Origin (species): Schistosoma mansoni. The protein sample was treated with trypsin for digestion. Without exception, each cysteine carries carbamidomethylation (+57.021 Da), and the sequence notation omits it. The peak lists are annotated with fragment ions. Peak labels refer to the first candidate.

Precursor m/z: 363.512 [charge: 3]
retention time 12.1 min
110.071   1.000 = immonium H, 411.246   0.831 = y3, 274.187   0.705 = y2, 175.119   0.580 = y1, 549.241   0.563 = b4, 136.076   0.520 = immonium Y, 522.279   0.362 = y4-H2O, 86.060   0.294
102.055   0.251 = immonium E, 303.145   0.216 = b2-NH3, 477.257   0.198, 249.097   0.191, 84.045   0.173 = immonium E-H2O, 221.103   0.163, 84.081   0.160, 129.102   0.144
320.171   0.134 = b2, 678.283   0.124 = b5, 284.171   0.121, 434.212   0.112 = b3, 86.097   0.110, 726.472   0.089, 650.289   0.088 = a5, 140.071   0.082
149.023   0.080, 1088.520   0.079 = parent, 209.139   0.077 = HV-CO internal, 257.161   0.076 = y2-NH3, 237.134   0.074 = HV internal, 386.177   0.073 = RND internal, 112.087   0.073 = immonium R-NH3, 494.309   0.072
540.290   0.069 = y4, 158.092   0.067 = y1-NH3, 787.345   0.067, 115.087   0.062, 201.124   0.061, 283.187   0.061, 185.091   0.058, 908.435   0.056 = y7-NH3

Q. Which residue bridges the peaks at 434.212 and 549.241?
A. Peak-to-peak difference 115.029; matches aspartate (D), residue mass 115.027.

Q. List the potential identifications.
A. YRNDEHVR, probability 0.99